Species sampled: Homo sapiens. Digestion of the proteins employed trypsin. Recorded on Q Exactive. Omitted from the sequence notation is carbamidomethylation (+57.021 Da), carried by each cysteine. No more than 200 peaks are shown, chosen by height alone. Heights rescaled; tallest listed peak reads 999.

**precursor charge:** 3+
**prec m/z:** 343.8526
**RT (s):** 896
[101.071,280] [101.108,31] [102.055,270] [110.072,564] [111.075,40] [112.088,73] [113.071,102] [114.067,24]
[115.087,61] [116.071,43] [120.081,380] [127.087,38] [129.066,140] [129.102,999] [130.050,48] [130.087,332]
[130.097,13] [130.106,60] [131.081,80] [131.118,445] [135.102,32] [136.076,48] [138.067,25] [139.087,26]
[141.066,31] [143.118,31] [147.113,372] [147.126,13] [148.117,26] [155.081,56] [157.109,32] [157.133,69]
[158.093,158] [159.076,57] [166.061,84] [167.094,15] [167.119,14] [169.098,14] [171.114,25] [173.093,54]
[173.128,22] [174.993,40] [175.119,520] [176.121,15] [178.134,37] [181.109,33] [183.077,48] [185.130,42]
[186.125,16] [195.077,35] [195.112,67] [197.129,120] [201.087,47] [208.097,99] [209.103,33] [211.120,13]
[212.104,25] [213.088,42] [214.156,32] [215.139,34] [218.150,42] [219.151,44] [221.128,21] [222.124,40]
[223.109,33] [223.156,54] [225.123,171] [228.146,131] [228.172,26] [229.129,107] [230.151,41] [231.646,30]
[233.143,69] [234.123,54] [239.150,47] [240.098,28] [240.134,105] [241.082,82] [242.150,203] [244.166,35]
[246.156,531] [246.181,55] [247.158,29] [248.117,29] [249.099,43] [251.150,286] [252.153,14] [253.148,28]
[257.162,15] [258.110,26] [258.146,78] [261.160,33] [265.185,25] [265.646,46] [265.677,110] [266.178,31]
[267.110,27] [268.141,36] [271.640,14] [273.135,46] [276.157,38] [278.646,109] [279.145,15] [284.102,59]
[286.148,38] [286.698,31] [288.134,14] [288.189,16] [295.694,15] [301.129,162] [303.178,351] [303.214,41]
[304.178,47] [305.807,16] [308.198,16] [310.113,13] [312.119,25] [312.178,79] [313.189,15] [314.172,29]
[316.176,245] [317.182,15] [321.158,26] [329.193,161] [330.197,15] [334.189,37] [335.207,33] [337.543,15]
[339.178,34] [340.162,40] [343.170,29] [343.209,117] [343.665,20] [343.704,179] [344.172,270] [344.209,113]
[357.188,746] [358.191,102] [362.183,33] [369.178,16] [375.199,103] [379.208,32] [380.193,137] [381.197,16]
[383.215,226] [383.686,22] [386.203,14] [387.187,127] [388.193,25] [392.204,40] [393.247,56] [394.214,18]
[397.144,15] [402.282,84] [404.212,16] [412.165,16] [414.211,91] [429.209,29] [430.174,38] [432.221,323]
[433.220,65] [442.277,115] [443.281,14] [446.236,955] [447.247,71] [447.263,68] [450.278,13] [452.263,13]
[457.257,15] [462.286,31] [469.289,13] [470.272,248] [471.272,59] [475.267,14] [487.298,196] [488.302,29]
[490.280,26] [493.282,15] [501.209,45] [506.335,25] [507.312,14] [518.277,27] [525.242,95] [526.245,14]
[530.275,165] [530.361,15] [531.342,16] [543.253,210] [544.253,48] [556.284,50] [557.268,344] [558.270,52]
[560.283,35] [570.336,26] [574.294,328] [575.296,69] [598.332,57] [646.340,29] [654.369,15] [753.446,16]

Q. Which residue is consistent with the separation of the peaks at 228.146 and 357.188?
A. Difference 129.042, in line with glutamate (E) (residue mass 129.043).

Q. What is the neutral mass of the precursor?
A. 1028.536 Da, i.e. (m/z − 1.00728) × 3.

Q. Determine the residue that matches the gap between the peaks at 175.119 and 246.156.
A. The match is alanine (A): gap 71.037, residue mass 71.037.

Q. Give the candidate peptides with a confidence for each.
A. RAELQEGAR
Posterior probability: 99%
Could also be: nothing close

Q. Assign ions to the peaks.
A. b3 (357.19) | y2 (246.16) | y1 (175.12) | y3 (303.18) | y4 (432.22) | immonium Q (101.07) | immonium E (102.06) | b4 (470.27) | y5-NH3 (543.25) | a3 (329.19) | y1-NH3 (158.09) | b2 (228.15) | a4 (442.28) | y2-NH3 (229.13) | b3 M+1 (358.19) | y4-H2O (414.21) | immonium R-NH3 (112.09) | y4 M+1 (433.22) | b4 M+1 (471.27) | b5 (598.33) | y5-NH3 M+1 (544.25) | b3-NH3 (340.16) | y3-NH3 (286.15) | y7+++ (268.14) | y5 (560.28) | b3-H2O (339.18) | y1-H2O (157.11) | y2 M+1 (247.16) | internal AEL (314.17) | internal EGA-H2O (240.10) | internal EGA (258.11) | a5 (570.34) | y1 M+1 (176.12) | a3 M+1 (330.20) | a4 M+1 (443.28) | y5-H2O++ (271.64) | b4-H2O (452.26) | b2-NH3 (211.12)